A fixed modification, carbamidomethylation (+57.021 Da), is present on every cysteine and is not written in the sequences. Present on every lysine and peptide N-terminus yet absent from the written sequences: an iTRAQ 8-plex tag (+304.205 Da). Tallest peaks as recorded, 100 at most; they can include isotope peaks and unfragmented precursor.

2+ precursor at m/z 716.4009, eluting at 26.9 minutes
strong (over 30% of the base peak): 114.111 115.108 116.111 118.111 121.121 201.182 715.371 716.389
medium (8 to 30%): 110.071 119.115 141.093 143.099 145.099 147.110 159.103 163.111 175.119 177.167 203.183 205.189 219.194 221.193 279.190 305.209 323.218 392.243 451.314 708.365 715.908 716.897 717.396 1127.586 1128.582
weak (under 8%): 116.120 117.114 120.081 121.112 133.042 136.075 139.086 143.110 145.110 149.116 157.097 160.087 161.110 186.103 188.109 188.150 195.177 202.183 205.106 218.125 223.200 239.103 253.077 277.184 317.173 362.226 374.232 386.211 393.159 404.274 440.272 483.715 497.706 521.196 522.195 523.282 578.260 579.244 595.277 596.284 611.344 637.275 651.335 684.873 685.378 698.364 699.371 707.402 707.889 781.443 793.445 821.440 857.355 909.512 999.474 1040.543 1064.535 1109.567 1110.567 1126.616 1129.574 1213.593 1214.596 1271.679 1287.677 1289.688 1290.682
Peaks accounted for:
y1 +K 451.314
y2 +C 611.344
y4 +GI 781.443
y5 +Q 909.512
y6 +M 1040.543
b1 +S 392.243
b2 +M 523.282
b3 +Q 651.335
b4 +G 708.365
b5 +I 821.440
a5 793.445
p-H2O++ 707.402
p-NH3++ 707.889
p++ 716.389
imm C(cam) 133.042
tag ion 305.209
reporter 114.111
reporter 115.108
reporter 116.111
reporter 116.120
reporter 117.114
reporter 118.111
reporter 119.115
reporter 121.112
reporter 121.121
p++ 13C 716.897
p++ 13C2 717.396
Likeliest peptide: SMQGICK [0.80]

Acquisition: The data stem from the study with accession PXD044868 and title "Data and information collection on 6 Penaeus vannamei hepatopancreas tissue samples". Sample source (organism): Penaeus vannamei. Conditions of this sample: material: hepatopancreas; treatment: white spot syndrome virus infection; time: 12 h post infection. Protease: trypsin. The instrument was Q Exactive HF.